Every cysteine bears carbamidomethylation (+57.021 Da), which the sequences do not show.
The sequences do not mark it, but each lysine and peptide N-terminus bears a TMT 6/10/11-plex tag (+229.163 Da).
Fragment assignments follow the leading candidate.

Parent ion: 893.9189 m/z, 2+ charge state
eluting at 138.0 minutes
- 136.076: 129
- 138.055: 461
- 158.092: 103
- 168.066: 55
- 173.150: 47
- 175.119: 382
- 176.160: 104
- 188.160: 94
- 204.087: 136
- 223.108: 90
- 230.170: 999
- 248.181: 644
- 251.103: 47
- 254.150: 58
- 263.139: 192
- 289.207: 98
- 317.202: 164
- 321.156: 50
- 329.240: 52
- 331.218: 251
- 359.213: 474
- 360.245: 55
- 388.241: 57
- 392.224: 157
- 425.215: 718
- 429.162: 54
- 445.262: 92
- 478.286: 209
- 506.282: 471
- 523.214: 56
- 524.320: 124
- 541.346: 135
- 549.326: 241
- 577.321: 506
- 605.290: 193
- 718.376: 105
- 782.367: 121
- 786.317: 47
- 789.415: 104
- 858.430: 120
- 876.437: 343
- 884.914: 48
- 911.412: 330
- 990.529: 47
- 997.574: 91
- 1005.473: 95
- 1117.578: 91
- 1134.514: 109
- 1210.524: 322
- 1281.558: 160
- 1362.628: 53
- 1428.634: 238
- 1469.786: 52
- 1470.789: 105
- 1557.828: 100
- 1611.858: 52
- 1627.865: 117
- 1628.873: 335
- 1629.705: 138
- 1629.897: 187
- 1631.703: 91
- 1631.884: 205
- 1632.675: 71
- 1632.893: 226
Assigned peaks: y1 175.119, y3 425.215, y6 782.367, y7 911.412, y10 1210.524, y11 1281.558, y12 1428.634, b1 359.213, b2 506.282, b3 577.321, b6 876.437, b7 1005.473, b8 1134.514, b10 1362.628, y1-NH3 158.092, y2-NH3 321.156, y4-NH3 523.214, a1 331.218, a2 478.286, a3 549.326, prec-H2O^2 884.914, int SY-CO 223.108, int SY 251.103, int PSDE 429.162, immonium Y 136.076, whole tag 230.170
Sequences that fit: {"EFAPSDEELDSYR": "99%"}
PTMs: only the fixed ones | Chemical formula: C75[13C]4H116N17[15N]O29 | Monoisotopic mass: 1785.8260 Da | Precursor mass error: -1.5 ppm | Share of listed intensity explained: 56% | Protein match: Sperm-associated antigen 7 (SPAG7, O75391) | Observed mass: 1785.823 Da

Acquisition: The sample was sourced from Homo sapiens. Experimental condition: material: lung tissue; clinical group: never-smoker lung adenocarcinoma without EGFR or ALK alteration; extract: tryptic peptides, high-pH reversed-phase fraction, global proteome; fraction: 1. Proteolysis was carried out with trypsin. Run on Q Exactive, fragmented with HCD.